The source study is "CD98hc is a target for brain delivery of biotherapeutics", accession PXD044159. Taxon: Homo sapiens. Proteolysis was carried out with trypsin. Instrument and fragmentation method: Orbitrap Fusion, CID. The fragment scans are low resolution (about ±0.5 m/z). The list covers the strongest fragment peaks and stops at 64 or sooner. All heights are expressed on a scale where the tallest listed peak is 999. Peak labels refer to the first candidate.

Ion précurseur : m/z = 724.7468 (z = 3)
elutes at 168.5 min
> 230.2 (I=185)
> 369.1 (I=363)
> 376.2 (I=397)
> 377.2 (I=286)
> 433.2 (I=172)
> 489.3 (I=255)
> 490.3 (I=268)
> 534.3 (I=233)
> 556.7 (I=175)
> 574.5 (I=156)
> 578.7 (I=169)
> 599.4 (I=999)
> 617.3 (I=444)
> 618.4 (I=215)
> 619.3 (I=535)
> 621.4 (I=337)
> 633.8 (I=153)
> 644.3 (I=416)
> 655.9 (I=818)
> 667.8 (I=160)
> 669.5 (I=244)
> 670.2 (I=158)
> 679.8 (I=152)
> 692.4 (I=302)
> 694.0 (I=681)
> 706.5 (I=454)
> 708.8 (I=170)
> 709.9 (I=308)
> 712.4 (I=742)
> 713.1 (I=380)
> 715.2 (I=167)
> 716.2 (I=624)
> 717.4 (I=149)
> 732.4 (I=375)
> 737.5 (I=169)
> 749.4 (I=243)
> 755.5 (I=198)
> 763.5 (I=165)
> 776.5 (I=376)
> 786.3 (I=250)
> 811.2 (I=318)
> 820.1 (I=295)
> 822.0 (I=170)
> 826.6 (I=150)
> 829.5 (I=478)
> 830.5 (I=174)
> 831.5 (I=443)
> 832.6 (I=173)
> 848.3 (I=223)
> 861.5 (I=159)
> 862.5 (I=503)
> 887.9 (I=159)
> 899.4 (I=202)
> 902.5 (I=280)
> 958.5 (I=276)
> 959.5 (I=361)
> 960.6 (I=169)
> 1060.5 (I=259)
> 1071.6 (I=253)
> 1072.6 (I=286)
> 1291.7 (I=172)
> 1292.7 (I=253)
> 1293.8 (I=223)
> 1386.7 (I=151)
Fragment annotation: 599.4 is b9^2+; 655.9 is b10^2+; 712.4 is b11^2+; 619.3 is b3; 862.5 is y6; 376.2 is y1; 776.5 is b12^2+; 621.4 is y4; 820.1 is b13^2+; 958.5 is y7-NH3; 1060.5 is b8; 1292.7 is b10-H2O; 749.4 is y5; 534.3 is y3; 1293.8 is b10-H2O iso1; 848.3 is b6; 433.2 is y2; 861.5 is b14-H2O^2+
Best match: [TMT6plex]-EEMASALVHILQSTGK[TMT6plex]
Conf.: 90%
Formula: C89[13C]8H164N22[15N]2O29S
Monoisotopic mass: 2171.2026 Da
Bond coverage: 10 of 15
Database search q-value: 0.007
Species: Homo sapiens
Precursor neutral mass: 2171.219 Da